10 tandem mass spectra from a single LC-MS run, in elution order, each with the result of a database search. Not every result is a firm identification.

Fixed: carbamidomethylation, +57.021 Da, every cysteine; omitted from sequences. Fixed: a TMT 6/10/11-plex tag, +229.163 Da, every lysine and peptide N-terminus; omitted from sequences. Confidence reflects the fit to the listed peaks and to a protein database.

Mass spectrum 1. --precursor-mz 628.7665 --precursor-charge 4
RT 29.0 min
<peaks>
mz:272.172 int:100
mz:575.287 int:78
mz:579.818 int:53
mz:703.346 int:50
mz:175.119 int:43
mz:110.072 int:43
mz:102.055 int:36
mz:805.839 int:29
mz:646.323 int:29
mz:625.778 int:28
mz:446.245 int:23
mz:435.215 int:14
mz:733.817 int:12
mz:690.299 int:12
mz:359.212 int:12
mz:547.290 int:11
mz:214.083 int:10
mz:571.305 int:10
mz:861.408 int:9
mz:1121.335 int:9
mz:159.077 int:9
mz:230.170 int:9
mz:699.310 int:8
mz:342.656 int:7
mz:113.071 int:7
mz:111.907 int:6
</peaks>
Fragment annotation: y1 175.119, y2 272.172, b1 359.212, b2 446.245, b3 575.287, b4 646.323, b5 703.346, b7 861.408, y8-H3PO4++ 435.215, y11-H3PO4++ 625.778, y12-H3PO4++ 690.299, y13-H3PO4++ 733.817, y15-H3PO4++ 805.839, a3 547.290, int(GT) 159.077, imm E 102.055, imm H 110.072, tag ion 230.170
Candidate sequences:
1. ESEAGTGSSEHEDGEREGS[Phospho]PR 0.99
Intensity explained: 83% | From protein: DmX-like protein 2 (Dmxl2, Q8BPN8) | Protein's organism: Mus musculus

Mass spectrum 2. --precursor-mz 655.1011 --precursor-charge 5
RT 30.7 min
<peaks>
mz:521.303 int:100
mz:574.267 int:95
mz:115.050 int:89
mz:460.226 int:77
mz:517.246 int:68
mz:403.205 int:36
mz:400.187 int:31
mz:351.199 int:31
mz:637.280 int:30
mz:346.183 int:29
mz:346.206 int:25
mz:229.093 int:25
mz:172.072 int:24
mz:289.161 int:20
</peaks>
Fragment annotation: y3 289.161, y4 346.183, y5 403.205, y6 460.226, y7 517.246, y8 574.267, b3-H3PO4 521.303, b5-H2O++ 400.187, int(GG) 115.050, int(GGG) 172.072, int(GGGG) 229.093
Candidate sequences:
1. AHT[Phospho]PTPGIYMGRPTHSGGGGGGGGGGGGGGGGGGGR 0.50
2. AHTPT[Phospho]PGIYMGRPTHSGGGGGGGGGGGGGGGGGGGR 0.05
3. none of these 0.45
Too few site-determining ions to place the modification firmly.

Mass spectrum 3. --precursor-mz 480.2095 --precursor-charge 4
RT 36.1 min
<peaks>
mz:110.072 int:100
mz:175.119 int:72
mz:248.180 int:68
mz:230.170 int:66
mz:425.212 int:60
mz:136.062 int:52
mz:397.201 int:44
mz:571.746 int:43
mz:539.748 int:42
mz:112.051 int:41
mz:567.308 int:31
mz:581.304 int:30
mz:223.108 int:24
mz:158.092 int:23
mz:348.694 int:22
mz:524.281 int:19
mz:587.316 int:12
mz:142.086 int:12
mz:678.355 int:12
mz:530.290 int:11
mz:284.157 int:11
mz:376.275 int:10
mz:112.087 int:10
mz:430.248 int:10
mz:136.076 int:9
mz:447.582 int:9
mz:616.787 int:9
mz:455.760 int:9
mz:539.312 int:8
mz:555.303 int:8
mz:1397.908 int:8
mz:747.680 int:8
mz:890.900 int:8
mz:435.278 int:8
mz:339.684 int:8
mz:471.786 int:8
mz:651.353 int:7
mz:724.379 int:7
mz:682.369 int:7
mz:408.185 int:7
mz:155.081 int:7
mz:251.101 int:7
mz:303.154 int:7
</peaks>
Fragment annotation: y1 175.119, y3 425.212, y4 524.281, y5 581.304, y6 678.355, y6++ 339.684, y7++ 397.201, b2 530.290, b3 587.316, b4 724.379, y1-NH3 158.092, y3-NH3 408.185, b8-H3PO4++ 571.746, int(PG) 155.081, int(SY-CO) 223.108, int(SY) 251.101, imm H 110.072, imm R-NH3 112.087, imm Y 136.076, tag ion 230.170
Candidate sequences:
1. YHGHS[Phospho]M[Oxidation]SDPGVSYR 0.60
2. YHGHSM[Oxidation]S[Phospho]DPGVSYR 0.35
Too few site-determining ions to place the modification firmly.
From protein: Pyruvate dehydrogenase E1 component subunit alpha, somatic form, mitochondrial (Pdha1, P35486) | Protein's organism: Mus musculus

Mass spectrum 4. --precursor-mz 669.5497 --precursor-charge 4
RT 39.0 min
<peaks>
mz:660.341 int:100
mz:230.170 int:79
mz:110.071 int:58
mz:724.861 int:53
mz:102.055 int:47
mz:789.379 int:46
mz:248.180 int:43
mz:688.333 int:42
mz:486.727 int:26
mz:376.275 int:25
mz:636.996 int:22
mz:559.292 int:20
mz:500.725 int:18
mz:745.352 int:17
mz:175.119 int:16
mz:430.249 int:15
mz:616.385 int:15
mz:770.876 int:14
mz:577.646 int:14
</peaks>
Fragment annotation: y1 376.275, y10++ 660.341, y11++ 724.861, y12++ 789.379, b2 430.249, b3 559.292, b4 688.333, b5 745.352, imm E 102.055, tag ion 230.170
Candidate sequences:
1. AEEEGGS[Phospho]EEEGSDRSPQESK 0.90
Intensity explained: 66% | From protein: Neurofilament medium polypeptide (Nefm, P08553) | Protein's organism: Mus musculus

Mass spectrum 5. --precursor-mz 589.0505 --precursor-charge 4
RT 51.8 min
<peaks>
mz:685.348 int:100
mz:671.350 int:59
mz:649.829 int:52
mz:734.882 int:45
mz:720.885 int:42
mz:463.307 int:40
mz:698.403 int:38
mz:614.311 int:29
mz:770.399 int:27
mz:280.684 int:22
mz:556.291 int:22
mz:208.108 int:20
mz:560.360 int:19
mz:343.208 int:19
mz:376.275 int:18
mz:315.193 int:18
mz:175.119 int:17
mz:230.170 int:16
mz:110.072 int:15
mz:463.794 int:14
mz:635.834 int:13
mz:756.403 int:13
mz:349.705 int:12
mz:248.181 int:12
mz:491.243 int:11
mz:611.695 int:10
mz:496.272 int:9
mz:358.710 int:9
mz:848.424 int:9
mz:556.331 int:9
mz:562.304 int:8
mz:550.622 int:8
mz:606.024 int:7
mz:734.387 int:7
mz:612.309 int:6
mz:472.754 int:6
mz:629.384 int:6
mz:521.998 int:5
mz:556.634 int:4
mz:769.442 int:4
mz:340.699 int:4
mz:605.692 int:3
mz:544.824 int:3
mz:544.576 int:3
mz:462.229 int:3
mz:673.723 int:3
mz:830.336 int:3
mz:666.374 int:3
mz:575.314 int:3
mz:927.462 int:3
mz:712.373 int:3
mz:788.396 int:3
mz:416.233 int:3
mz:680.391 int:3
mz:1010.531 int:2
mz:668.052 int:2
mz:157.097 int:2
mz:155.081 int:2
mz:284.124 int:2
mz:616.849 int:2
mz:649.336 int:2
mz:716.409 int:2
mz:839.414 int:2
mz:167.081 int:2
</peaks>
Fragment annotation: y1 376.275, y2 463.307, y3 560.360, y3++ 280.684, b2 416.233, b6 788.396, b7++ 472.754, b10++ 614.311, b11++ 649.829, b12++ 685.348, b13++ 734.882, b14++ 770.399, y4-H3PO4 629.384, y4-H3PO4++ 315.193, y5-H3PO4 716.409, y5-H3PO4++ 358.710, b16-H3PO4++ 848.424, int(PG) 155.081, int(PGE) 284.124, tag ion 230.170
Candidate sequences:
1. GEATAERPGEAAVASS[Phospho]PSK 0.98
Intensity explained: 50% | From protein: Myristoylated alanine-rich C-kinase substrate (Marcks, P26645) | Protein's organism: Mus musculus

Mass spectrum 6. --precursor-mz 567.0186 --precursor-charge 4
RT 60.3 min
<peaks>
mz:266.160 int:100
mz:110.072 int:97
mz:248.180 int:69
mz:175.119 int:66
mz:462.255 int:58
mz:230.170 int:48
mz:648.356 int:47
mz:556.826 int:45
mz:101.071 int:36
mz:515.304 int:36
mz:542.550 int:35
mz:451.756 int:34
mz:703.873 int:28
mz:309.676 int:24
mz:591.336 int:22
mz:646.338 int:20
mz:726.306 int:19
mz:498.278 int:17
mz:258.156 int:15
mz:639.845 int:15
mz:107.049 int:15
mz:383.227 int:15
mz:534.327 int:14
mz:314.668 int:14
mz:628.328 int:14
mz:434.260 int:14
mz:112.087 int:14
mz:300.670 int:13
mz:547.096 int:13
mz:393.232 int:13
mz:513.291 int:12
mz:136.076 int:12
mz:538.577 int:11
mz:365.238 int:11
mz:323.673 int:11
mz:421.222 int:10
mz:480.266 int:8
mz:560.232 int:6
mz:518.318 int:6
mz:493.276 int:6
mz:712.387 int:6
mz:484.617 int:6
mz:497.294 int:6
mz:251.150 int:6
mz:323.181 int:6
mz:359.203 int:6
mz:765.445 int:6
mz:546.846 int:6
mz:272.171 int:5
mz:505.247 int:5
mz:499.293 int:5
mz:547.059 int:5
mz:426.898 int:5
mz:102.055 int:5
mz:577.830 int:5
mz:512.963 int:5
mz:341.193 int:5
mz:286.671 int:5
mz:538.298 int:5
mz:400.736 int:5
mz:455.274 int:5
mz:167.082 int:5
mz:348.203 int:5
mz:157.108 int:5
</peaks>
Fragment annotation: y1 175.119, y4 515.304, y4++ 258.156, y6 765.445, y6++ 383.227, y7++ 451.756, y9++ 556.826, b1 393.232, b2 560.232, y1-H2O 157.108, y4-H2O 497.294, y4-NH3 498.278, y8-H2O++ 499.293, y10-H3PO4++ 591.336, y11-H3PO4++ 648.356, y12-H3PO4++ 712.387, b2-H3PO4 462.255, b4-H3PO4 646.338, b4-H2O 726.306, a1 365.238, int(IH) 251.150, int(PSR-H2O) 323.181, int(PSR) 341.193, int(PIH) 348.203, imm Q 101.071, imm H 110.072, imm R-NH3 112.087, imm Y 136.076, tag ion 230.170
Candidate sequences:
1. YS[Phospho]PSQNS[Phospho]PIHHIPSRR 0.95
Intensity explained: 57% | From protein: Bcl-2-associated transcription factor 1 (Bclaf1, Q8K019) | Protein's organism: Mus musculus

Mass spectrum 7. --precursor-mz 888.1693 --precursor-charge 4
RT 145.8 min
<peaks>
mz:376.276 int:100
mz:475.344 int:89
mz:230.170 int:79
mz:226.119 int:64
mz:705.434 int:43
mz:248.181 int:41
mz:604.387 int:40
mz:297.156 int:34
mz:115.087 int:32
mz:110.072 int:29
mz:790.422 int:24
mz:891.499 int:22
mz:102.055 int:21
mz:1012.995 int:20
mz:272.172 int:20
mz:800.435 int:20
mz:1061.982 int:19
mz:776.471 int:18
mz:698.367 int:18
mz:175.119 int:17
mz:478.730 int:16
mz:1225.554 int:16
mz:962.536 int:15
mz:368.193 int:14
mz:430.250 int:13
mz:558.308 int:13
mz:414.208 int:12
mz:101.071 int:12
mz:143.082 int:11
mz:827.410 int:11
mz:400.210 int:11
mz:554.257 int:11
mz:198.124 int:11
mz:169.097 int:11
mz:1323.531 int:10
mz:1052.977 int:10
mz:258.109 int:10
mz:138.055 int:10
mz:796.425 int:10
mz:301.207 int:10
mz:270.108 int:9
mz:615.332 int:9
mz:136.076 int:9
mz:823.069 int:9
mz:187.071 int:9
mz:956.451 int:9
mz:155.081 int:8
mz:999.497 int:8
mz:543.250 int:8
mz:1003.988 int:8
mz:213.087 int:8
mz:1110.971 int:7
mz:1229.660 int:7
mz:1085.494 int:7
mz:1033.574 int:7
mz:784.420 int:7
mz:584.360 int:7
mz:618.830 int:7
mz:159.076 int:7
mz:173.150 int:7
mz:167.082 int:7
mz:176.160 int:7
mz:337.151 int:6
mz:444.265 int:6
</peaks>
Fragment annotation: y1 376.276, y2 475.344, y3 604.387, y4 705.434, y5 776.471, y6 891.499, y7 962.536, y8 1033.574, b1 301.207, b2 430.250, b4 558.308, b5 615.332, b16++ 1110.971, b6-H3PO4 698.367, b7-H3PO4 827.410, b8-H3PO4 956.451, b9-H3PO4 1085.494, b11-H3PO4 1323.531, b16-H3PO4++ 1061.982, int(EGA) 258.109, int(PQA) 297.156, int(PQAA) 368.193, int(PQAAAD) 554.257, int(PKE) 584.360, int(PKESE) 800.435, imm Q 101.071, imm E 102.055, tag ion 230.170
Candidate sequences:
1. AEGAGT[Phospho]EEEGT[Phospho]PKESEPQAAADATEVK 0.90
2. AEGAGT[Phospho]EEEGTPKES[Phospho]EPQAAADATEVK 0.10
Too few site-determining ions to place the modification firmly.
Intensity explained: 57% | From protein: Brain acid soluble protein 1 (Basp1, Q91XV3) | Protein's organism: Mus musculus

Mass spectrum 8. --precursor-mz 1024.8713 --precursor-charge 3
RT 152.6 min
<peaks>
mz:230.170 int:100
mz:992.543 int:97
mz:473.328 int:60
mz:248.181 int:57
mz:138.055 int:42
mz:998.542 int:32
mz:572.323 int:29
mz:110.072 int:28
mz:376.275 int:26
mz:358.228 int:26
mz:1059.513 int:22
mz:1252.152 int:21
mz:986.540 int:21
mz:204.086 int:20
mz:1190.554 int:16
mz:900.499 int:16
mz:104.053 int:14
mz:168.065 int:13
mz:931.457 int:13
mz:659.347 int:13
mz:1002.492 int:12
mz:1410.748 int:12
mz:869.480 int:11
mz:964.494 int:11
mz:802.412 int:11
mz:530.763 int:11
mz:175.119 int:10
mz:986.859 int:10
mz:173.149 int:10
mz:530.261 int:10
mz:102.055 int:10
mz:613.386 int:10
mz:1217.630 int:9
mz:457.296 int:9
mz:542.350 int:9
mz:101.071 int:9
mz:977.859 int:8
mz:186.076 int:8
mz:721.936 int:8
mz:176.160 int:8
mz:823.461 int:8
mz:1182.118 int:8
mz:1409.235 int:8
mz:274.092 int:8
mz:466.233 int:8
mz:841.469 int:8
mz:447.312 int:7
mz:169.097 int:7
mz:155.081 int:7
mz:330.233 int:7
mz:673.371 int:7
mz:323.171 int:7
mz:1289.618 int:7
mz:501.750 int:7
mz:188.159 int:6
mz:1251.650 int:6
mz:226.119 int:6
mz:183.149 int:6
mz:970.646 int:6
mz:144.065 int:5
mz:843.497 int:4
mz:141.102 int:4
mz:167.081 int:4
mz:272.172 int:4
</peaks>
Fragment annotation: y1 376.275, y2 473.328, b1 358.228, b2 457.296, b3 572.323, b4 673.371, b5 802.412, b6 931.457, b7 1002.492, b8 1059.513, b9 1190.554, b10 1289.618, y3-H3PO4 542.350, y4-H3PO4 613.386, y5-H3PO4 970.646, y10-H3PO4++ 721.936, y13-H3PO4++ 843.497, y15-H2O++ 998.542, b21-H3PO4++ 1251.650, a1 330.233, imm Q 101.071, imm E 102.055, imm M 104.053, tag ion 230.170
Candidate sequences:
1. QVDTEEAGMVTAATASNVKAS[Phospho]PK 0.99
Intensity explained: 44% | From protein: PC4 and SFRS1-interacting protein (Psip1, Q99JF8) | Protein's organism: Mus musculus

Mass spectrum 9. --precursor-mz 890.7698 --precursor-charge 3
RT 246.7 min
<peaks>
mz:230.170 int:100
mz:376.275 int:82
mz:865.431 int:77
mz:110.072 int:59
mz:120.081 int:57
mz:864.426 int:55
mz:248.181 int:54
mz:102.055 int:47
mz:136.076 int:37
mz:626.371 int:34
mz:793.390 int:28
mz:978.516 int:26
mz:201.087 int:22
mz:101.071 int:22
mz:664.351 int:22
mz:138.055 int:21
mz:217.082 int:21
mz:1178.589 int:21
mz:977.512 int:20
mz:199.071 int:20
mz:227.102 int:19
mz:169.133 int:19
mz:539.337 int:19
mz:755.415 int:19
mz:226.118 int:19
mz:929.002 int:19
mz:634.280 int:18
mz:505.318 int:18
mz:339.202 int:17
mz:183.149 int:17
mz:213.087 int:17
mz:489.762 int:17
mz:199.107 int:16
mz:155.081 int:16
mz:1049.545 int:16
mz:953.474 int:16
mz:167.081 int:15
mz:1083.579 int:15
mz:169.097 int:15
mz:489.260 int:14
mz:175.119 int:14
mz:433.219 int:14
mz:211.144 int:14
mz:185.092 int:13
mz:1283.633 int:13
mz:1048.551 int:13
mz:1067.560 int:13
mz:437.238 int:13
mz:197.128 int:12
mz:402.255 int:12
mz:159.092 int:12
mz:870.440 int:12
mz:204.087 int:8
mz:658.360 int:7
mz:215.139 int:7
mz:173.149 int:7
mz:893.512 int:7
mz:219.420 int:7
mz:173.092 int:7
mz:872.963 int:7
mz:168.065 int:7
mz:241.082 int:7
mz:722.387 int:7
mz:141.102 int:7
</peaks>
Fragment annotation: y1 376.275, y2 539.337, y3 626.371, y4 755.415, b2 402.255, b4 664.351, b5 793.390, b6 864.426, b7 977.512, b8 1048.551, y6-H3PO4 953.474, imm E 102.055, imm F 120.081, imm Y 136.076, tag ion 230.170, b8 isotope 1049.545
Candidate sequences:
1. TAFDEAIAELDTLS[Phospho]EESYK 0.95
Intensity explained: 41% | From protein: 14-3-3 protein zeta/delta (Ywhaz, P63101) | Protein's organism: Mus musculus

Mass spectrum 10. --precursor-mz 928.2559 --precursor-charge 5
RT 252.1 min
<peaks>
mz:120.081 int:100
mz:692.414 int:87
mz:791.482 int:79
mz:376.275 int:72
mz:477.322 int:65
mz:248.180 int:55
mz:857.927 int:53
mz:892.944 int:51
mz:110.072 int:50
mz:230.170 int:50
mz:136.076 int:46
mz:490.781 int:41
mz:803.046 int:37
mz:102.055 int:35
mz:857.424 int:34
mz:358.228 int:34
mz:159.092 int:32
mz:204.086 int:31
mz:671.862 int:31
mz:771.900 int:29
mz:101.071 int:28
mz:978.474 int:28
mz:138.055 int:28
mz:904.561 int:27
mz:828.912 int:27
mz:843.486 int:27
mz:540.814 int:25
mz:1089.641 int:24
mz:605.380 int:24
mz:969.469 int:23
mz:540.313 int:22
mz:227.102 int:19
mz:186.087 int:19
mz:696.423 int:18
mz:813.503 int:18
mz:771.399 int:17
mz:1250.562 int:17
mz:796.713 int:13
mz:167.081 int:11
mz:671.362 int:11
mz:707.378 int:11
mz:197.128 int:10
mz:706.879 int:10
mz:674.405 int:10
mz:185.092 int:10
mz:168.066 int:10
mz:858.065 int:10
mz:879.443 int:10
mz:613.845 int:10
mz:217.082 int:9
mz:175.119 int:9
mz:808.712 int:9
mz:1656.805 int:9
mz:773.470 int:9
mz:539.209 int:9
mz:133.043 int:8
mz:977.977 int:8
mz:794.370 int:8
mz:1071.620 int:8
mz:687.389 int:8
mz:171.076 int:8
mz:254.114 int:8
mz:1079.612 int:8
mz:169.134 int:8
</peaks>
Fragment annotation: y1 376.275, y2 477.322, y3 605.380, y4 692.414, y5 791.482, y6 904.561, y8 1089.641, b1 358.228, b4 696.423, b5 843.486, b6++ 490.781, b7 1079.612, b7++ 540.313, b8++ 613.845, b9++ 671.362, b10++ 706.879, b11++ 771.399, b12 1656.805, b12++ 828.912, b13++ 857.424, b14++ 892.944, y4-H2O 674.405, y5-H2O 773.470, b16-H3PO4++ 977.977, int(PS-H2O) 167.081, int(PS) 185.092, int(GQ) 186.087, int(DT) 217.082, imm Q 101.071, imm E 102.055, imm H 110.072, imm F 120.081, imm C(cam) 133.043, tag ion 230.170, b7++ isotope 540.814, b10++ isotope 707.378, b11++ isotope 771.900, b13++ isotope 857.927
Candidate sequences:
1. QPLQFHVFDAEDGATS[Phospho]PSSDTFLGSTECTLGQIVSQTK 0.55
2. QPLQFHVFDAEDGAT[Phospho]SPSSDTFLGSTECTLGQIVSQTK 0.10
3. none of these 0.35
Too few site-determining ions to place the modification firmly.

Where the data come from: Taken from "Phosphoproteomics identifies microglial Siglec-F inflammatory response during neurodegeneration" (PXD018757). The sample material stems from Mus musculus. Recorded for this sample: method: TMT labelled, phosphopeptide enrichment, LC-MS/MS. Protease: trypsin. Dissociation method: HCD.